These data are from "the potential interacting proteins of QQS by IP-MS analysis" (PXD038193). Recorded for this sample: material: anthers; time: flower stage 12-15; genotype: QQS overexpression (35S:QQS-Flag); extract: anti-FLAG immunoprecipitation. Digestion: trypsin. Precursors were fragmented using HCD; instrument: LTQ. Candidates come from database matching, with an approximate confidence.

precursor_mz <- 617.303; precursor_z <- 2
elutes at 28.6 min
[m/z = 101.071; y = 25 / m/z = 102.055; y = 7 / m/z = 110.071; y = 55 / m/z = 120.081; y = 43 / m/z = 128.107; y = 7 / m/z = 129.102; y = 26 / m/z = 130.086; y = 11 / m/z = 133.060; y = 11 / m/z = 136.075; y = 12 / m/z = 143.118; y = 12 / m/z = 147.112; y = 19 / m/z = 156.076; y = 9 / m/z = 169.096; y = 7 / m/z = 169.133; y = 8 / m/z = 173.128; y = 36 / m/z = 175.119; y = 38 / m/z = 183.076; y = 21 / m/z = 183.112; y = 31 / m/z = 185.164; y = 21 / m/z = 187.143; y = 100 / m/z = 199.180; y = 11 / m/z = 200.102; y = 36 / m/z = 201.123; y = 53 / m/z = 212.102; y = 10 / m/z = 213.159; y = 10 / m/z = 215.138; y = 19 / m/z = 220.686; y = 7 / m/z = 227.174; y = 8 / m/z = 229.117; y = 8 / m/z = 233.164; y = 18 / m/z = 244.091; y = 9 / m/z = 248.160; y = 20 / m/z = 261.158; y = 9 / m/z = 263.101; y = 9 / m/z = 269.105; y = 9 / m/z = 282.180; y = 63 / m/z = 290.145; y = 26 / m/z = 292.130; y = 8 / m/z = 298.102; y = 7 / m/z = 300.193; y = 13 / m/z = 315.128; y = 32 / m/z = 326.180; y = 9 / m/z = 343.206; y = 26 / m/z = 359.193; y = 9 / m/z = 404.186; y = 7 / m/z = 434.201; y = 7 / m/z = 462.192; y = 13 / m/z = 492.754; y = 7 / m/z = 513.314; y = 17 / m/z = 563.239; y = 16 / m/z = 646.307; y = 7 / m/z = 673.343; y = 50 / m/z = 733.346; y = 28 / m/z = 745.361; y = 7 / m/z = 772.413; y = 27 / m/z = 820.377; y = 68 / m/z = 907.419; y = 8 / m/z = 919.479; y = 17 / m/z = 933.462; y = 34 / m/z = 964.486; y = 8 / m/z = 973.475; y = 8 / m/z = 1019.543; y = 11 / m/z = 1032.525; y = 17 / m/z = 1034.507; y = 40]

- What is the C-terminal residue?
  R, arginine.

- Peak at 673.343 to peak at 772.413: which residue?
  That is a gap of 99.070, so it matches valine (V) (residue mass 99.068).

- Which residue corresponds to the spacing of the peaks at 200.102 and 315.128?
  The two peaks differ by 115.026; this matches aspartate (D), residue mass 115.027.

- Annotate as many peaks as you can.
  y1: 175.119
y3: 343.206
y5: 513.314
y6: 673.343
y7: 772.413
y8: 919.479
y9: 1034.507
b2: 200.102
b3: 315.128
y3-NH3: 326.180
b2-NH3: 183.076
b3-NH3: 298.102
internal-LPA: 282.180
immonium Q: 101.071
immonium F: 120.081

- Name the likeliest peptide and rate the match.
  AQDFVC[Carbamidomethyl]GLPAR
Match probability: 99%
Probable co-eluting peptide: VTVISGLTGDDR (2+, m/z 616.83): b2 201.123, y2 290.145, b3 300.193, y4 462.192, y5 563.239, y7 733.346, y8 820.377, y9 933.462, y10 1032.525